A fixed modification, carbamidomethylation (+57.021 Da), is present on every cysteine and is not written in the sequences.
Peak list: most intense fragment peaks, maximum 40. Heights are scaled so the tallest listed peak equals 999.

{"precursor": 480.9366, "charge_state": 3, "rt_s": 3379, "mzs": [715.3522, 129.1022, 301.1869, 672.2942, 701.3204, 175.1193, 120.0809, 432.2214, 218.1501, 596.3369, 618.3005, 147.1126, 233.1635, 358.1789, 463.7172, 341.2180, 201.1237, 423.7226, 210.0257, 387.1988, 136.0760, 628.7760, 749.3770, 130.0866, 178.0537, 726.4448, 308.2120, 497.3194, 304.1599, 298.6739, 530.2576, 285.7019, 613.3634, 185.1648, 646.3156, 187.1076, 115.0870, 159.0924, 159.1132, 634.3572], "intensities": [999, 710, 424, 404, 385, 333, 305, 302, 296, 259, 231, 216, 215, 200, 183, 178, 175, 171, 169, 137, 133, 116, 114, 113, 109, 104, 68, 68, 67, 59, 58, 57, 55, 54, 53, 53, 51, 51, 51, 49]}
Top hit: LKKDIQPWQER
Conf.: 98%
Modified residues: none | Chemical formula: C65H105N19O18 | Error: -0.4 ppm | Intensity explained: 29% | Bonds covered: 5 of 10 | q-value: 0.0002 | Precursor neutral mass: 1439.788 Da | Order not shown by the fragments: L1-Q6
Assignments: Imm-W = 159.09; y1 = 175.12; y2 = 304.16; y5(2+) = 358.18; y3 = 432.22; y4 = 618.30; y5 = 715.35; b6 = 726.44

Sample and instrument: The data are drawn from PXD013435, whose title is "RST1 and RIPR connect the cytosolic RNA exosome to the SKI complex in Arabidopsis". Origin (species): Arabidopsis thaliana. Sample conditions: strain: Col-0; material: flower buds. Digestion enzyme: trypsin. Instrument for these spectra: Q Exactive.